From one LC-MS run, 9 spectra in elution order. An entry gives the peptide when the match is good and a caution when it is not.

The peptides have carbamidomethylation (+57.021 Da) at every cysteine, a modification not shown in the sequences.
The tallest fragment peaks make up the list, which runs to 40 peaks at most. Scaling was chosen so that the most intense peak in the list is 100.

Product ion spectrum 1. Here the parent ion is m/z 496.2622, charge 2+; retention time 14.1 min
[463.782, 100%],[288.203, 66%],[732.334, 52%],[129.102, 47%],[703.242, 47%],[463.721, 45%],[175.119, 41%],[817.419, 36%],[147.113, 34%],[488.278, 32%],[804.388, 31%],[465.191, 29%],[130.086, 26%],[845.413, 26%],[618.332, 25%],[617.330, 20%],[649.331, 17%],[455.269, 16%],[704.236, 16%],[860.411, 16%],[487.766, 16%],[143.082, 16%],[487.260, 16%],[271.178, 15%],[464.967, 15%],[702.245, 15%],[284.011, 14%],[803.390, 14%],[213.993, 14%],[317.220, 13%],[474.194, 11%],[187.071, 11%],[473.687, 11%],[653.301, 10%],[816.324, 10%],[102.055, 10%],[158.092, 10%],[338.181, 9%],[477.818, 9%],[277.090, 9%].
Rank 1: not identified

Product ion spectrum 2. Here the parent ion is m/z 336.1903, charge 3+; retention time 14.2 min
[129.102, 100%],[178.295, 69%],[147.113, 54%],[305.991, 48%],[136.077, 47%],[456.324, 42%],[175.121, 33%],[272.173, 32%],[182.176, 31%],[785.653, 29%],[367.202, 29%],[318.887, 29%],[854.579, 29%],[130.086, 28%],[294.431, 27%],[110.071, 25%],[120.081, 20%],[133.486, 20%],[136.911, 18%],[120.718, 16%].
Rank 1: not identified

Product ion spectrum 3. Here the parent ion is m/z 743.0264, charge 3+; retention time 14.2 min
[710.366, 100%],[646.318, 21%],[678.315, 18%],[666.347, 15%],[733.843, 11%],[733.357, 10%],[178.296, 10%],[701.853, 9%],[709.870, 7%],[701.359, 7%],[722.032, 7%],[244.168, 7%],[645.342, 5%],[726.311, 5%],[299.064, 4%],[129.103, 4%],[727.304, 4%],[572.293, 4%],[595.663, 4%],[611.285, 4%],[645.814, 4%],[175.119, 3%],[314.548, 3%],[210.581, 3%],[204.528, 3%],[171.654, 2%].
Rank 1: none found

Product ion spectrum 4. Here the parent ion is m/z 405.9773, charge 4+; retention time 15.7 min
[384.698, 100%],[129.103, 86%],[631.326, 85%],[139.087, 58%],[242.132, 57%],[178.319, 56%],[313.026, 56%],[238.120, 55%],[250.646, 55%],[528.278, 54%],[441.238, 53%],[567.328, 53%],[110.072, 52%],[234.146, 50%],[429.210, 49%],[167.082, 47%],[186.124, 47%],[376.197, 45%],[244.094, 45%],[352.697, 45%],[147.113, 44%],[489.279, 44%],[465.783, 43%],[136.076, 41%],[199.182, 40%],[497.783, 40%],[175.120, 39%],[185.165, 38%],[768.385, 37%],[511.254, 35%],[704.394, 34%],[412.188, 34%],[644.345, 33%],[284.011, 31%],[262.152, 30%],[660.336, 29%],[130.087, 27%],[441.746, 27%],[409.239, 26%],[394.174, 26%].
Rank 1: GKDQVVILHHM[+15.9949]LSK, probability 0.99
Peak annotations:
mz,ion
110.072,Imm-H
129.103,y1-H2O
130.087,y1-NH3
147.113,y1
186.124,b2
234.146,y2
352.697,y6-CH4SO²⁺
384.698,y6²⁺
409.239,y7-CH4SO²⁺
412.188,b4-NH3
429.210,b4
441.238,y7²⁺
465.783,y8-CH4SO²⁺
497.783,y8²⁺
511.254,b5-NH3
528.278,b5
567.328,y5-CH4SO
631.326,y5
768.385,y6

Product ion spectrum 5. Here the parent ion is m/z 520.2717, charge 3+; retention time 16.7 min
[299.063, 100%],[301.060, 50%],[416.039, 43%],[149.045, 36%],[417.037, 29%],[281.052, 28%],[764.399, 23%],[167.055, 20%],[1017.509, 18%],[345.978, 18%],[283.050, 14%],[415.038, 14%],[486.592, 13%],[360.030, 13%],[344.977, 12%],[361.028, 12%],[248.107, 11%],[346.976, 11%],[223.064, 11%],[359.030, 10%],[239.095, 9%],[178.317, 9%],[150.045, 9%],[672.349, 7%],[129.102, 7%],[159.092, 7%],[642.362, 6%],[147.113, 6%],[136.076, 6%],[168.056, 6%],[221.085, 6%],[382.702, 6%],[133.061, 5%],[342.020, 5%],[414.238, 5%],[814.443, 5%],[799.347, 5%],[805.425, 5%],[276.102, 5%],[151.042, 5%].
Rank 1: TPQQLWYTHEKK, probability 0.90
Peak annotations:
mz,ion
129.102,y1-H2O
136.076,Imm-Y
147.113,y1
159.092,Imm-W
486.592,y11³⁺
642.362,y5
672.349,y10-NH3²⁺
805.425,y6

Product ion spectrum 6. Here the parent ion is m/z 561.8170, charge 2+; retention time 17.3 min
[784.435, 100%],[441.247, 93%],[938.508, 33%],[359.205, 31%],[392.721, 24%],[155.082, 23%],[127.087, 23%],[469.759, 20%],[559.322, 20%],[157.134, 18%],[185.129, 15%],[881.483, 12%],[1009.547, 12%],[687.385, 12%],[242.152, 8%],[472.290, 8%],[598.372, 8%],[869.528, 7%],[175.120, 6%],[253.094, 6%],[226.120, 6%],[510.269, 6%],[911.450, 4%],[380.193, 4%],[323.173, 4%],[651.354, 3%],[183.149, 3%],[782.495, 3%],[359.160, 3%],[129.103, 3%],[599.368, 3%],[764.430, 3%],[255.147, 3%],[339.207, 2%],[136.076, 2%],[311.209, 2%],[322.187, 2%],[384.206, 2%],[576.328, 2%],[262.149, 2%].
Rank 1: LAGPPQSLPSR, probability 0.99
Peak annotations:
mz,ion
127.087,internal-GP-CO
155.082,internal-GP
157.134,a2
175.120,y1
185.129,b2
226.120,internal-PQ
242.152,b3
262.149,y2
311.209,a4
323.173,internal-PPQ
339.207,b4
359.205,y3
380.193,internal-GPPQ
384.206,y7-NH3²⁺
392.721,y7²⁺
441.247,y8²⁺
469.759,y9²⁺
472.290,y4
559.322,y5
651.354,b7
687.385,y6
764.430,b8
784.435,y7
881.483,y8
938.508,y9
1009.547,y10

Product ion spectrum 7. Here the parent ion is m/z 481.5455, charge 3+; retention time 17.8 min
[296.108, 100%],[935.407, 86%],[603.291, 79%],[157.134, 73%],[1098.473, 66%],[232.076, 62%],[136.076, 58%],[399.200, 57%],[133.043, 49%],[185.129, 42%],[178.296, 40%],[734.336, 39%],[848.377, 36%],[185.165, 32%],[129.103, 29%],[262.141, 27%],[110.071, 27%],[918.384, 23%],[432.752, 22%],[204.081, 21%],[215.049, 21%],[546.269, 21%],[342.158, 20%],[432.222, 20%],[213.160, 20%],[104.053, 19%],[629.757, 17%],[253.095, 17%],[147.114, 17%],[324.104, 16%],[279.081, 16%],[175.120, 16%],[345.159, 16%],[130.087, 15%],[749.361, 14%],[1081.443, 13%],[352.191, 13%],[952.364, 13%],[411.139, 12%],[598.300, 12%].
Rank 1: IACYSNMGFHDK, probability 0.99
Peak annotations:
mz,ion
104.053,Imm-M
110.071,Imm-H
129.103,y1-H2O
130.087,y1-NH3
133.043,Imm-C(cam)
136.076,Imm-Y
147.114,y1
157.134,a2
185.129,b2
204.081,internal-AC-CO
232.076,internal-AC
253.095,internal-HD
262.141,y2
296.108,internal-CY-CO
324.104,internal-CY
342.158,internal-GFH
345.159,b3
399.200,y3
411.139,internal-CYS
546.269,y4
603.291,y5
629.757,y10²⁺
734.336,y6
848.377,y7
918.384,y8-NH3
935.407,y8
1081.443,y9-NH3
1098.473,y9

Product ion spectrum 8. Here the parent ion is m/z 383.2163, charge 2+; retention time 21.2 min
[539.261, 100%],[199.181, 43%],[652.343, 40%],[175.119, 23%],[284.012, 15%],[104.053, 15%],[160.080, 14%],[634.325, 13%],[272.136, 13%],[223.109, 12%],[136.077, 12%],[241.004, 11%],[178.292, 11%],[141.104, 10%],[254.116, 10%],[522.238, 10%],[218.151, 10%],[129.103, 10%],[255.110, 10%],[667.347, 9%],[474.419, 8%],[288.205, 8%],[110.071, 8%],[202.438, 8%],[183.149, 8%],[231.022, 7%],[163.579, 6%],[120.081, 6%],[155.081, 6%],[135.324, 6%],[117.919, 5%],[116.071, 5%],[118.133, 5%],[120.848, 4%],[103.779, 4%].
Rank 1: unidentified

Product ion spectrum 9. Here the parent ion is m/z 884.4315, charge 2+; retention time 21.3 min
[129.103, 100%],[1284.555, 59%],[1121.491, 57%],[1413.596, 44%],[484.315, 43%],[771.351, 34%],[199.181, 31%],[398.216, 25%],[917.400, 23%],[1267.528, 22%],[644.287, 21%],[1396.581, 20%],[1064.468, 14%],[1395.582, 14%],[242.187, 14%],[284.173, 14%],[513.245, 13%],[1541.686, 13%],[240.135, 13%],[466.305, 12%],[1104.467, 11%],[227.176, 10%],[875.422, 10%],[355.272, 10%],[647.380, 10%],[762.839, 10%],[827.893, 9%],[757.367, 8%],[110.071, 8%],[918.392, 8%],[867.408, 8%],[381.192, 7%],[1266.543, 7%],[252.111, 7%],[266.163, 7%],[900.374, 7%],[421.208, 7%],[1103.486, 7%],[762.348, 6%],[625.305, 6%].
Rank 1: LLKEYGFCIMDNHK, probability 0.99
Peak annotations:
mz,ion
110.071,Imm-H
129.103,y1-H2O
199.181,a2
227.176,b2
242.187,internal-LK
252.111,internal-NH
266.163,y2-H2O
284.173,y2
355.272,b3
381.192,y3-NH3
398.216,y3
421.208,internal-KEY
466.305,b4-H2O
484.315,b4
513.245,y4
644.287,y5
647.380,b5
757.367,y6
762.348,y12-H2O²⁺
762.839,y12-NH3²⁺
771.351,y12²⁺
827.893,y13²⁺
875.422,precursor-H2O²⁺
900.374,y7-NH3
917.400,y7
1064.468,y8
1103.486,y9-H2O
1104.467,y9-NH3
1121.491,y9
1266.543,y10-H2O
1267.528,y10-NH3
1284.555,y10
1395.582,y11-H2O
1396.581,y11-NH3
1413.596,y11
1541.686,y12

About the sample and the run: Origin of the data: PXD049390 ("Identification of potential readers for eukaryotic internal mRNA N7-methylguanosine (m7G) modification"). This one is from Homo sapiens. The digesting enzyme was trypsin. The spectra were recorded on Orbitrap Fusion Lumos.